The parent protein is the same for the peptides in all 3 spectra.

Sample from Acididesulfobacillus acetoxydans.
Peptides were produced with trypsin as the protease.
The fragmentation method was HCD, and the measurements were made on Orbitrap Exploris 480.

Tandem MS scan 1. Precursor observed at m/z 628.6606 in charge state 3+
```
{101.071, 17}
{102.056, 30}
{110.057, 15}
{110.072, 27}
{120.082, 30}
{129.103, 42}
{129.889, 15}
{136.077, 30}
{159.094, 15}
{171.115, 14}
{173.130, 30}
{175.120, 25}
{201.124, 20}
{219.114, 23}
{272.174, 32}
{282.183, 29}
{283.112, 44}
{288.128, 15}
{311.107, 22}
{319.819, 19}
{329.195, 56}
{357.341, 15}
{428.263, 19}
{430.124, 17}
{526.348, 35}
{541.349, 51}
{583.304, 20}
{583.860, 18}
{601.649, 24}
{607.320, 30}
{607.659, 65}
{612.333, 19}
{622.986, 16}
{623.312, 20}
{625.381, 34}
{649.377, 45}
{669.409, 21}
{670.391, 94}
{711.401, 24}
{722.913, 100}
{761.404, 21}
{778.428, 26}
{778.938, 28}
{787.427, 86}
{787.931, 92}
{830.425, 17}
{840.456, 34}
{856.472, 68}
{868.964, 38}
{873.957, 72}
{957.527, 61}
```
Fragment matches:
* 722.913 = y(12) 2+
* 787.931 = y(13) 2+ 13C
* 787.427 = y(13) 2+
* 649.377 = y(11) 2+
* 283.112 = a(2)
* 868.964 = y(14) 2+
* 526.348 = y(9) 2+
* 272.174 = y(2)
* 120.082 = immonium F
* 102.056 = immonium E
* 136.077 = immonium Y
* 282.183 = ALP internal
* 778.428 = y(13)-H2O 2+
* 175.120 = y(1)
* 311.107 = b(2)
* 669.409 = y(6)
* 583.860 = y(10) 2+
* 622.986 = precursor-NH3 3+
Proposed peptides:
  M[Oxidation]YEFMDRLLNVALPR - almost certain
Likely co-fragmented peptide: LSVTWELVPGR/2 at m/z 628.86, with b(2) 201.124, y(3) 329.195, y(4) 428.263, y(5) 541.349, y(6) 670.391, y(7) 856.472

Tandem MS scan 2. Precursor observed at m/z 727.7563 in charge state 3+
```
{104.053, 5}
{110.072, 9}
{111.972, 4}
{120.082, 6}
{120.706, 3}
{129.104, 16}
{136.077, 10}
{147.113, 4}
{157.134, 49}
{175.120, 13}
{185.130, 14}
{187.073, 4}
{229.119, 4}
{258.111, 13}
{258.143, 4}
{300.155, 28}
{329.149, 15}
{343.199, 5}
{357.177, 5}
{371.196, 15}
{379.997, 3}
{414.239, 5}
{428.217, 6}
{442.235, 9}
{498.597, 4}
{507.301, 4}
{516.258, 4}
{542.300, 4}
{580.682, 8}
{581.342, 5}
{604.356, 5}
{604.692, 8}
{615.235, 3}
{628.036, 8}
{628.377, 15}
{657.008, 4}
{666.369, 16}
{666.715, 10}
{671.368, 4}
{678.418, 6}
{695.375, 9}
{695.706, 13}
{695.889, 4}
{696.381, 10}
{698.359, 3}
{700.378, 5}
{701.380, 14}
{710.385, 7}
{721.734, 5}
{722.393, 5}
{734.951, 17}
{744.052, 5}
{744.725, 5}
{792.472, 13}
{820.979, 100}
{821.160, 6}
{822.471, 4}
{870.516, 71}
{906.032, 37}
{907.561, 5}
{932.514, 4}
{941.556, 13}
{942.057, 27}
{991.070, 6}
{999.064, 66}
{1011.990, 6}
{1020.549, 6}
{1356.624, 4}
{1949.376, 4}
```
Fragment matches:
* 820.979 = y(15) 2+
* 870.516 = y(16) 2+
* 999.064 = y(19) 2+
* 157.134 = a(2)
* 906.032 = y(17) 2+
* 300.155 = b(3)
* 942.057 = y(18) 2+ 13C
* 734.951 = y(13) 2+
* 371.196 = b(4)
* 185.130 = b(2)
* 941.556 = y(18) 2+
* 258.111 = DAA internal
* 792.472 = y(14) 2+
* 175.120 = y(1)
* 442.235 = b(5)
* 628.036 = y(18) 3+
* 678.418 = y(12) 2+
* 343.199 = a(4)
* 414.239 = a(5)
* 357.177 = DAAV internal
* 187.073 = DA internal
* 507.301 = y(9) 2+
* 229.119 = ID internal
Proposed peptides:
  AIDAAVGDLTKISGQRPIVTR - almost certain

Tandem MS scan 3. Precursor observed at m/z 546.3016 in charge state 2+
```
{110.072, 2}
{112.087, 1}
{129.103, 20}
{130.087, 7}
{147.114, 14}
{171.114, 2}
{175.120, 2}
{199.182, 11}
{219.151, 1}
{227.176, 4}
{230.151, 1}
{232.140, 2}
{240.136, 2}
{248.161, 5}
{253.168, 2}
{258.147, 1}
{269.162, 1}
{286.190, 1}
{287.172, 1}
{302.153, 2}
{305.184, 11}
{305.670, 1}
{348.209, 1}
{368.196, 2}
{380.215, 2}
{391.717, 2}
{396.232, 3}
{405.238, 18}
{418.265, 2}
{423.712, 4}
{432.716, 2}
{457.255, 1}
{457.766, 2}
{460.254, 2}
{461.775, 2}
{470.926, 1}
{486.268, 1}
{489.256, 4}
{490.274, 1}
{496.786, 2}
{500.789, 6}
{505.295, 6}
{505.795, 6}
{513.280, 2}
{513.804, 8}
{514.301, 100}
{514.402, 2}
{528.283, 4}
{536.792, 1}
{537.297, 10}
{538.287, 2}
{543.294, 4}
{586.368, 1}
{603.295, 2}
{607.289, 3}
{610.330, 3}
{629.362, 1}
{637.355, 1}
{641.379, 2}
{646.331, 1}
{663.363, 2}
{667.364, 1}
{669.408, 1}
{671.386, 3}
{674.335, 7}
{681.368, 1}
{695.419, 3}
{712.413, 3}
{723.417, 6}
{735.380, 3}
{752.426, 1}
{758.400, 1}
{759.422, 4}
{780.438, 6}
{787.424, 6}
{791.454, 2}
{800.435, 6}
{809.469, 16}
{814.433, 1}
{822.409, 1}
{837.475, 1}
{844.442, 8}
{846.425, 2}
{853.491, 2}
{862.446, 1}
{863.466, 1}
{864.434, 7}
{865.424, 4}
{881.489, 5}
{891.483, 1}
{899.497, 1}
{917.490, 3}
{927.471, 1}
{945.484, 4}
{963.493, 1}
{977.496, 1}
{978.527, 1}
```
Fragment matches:
* 514.301 = precursor-CH4SO 2+
* 129.103 = y(1)-H2O
* 147.114 = y(1)
* 305.184 = y(3)
* 537.297 = precursor-H2O 2+
* 844.442 = b(8)
* 130.087 = y(1)-NH3
* 674.335 = b(6)
* 787.424 = b(7)
* 723.417 = b(7)-CH4SO
* 780.438 = b(8)-CH4SO
* 248.161 = y(2)
* 881.489 = b(9)-CH4SO
* 759.422 = a(7)
* 945.484 = b(9)
* 917.490 = a(9)
* 253.168 = b(2)-NH3
* 418.265 = y(4)
* 603.295 = b(5)
* 302.153 = b(5) 2+
* 927.471 = b(9)-H2O
* 230.151 = y(2)-H2O
* 978.527 = y(9)
* 287.172 = y(3)-H2O
* 629.362 = y(7)-CH4SO
* 822.409 = y(8)
* 112.087 = immonium R-NH3
Proposed peptides:
  LREGM[Oxidation]AIGTK - almost certain

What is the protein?
Large ribosomal subunit protein uL5 (rplE, A0A8S0VVW0).

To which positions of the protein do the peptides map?
AIDAAVGDLTKISGQRPIVTR (49-69), LREGMAIGTK (79-88), MYEFMDRLLNVALPR (96-110).

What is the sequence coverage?
They cover 46 of 179 residues (26%).